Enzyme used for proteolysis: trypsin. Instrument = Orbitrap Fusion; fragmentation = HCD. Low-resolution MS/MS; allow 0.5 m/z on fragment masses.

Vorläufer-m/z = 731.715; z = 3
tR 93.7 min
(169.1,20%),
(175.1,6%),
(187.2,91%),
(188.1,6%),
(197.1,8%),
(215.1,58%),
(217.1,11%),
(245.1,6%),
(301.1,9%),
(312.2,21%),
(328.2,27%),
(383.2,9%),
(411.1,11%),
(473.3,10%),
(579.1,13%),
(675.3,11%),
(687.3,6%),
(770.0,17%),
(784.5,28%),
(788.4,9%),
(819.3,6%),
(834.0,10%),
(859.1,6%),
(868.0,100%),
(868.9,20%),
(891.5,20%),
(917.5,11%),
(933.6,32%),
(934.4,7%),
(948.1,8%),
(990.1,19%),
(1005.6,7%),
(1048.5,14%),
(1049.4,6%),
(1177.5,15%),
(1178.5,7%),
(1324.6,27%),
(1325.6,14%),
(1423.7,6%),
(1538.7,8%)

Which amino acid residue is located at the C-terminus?
Arginine, written R.

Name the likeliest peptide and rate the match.
TIIMPVDVFEMELSDKAVR (confidence 0.99)

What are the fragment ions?
y1 at 175.1 | y4 at 473.3 | y6 at 675.3 | y7 at 788.4 | y8 at 917.5 | y9 at 1048.5 | y10 at 1177.5 | y11 at 1324.6 | y12 at 1423.7 | y13 at 1538.7 | y13^2 at 770.0 | y14^2 at 819.3 | y15^2 at 868.0 | y15^3 at 579.1 | y16^2 at 933.6 | y17^2 at 990.1 | b2 at 215.1 | y15-H2O^2 at 859.1 | b2-H2O at 197.1 | a2 at 187.2 | b3 or y3-NH3 at 328.2 | y9 M+1 at 1049.4 | y10 M+1 at 1178.5 | y11 M+1 at 1325.6

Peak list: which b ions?
b2.